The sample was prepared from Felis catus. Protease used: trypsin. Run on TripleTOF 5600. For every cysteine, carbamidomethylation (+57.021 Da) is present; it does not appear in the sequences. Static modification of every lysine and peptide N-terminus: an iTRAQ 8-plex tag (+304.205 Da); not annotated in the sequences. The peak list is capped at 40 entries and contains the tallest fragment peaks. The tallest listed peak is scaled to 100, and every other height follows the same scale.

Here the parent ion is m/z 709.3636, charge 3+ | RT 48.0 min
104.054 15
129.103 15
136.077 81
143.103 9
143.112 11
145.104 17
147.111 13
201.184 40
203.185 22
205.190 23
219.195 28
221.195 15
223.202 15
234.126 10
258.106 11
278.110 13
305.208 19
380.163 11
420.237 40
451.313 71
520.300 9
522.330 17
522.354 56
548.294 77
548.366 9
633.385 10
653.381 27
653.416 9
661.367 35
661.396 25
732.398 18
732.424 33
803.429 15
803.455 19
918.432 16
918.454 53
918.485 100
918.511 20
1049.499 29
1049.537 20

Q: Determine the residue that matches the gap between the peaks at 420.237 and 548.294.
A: They sit 128.057 apart, and that matches glutamine (Q) (residue mass 128.059).

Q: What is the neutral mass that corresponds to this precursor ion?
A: (m/z − 1.00728) × 3 = 2125.069 Da.

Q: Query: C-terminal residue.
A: Lysine, K.

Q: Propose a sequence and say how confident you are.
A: DQLAADMYNFMAK - 0.99

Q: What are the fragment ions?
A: y1 at 451.313, y2 at 522.354, b1 at 420.237, b2 at 548.294, b4 at 732.424, b5 at 803.455, b6 at 918.485, b7 at 1049.537, a2 at 520.300, a3 at 633.385, int(AAD) at 258.106, immonium M at 104.054, immonium Y at 136.077

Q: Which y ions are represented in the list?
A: y1 and y2.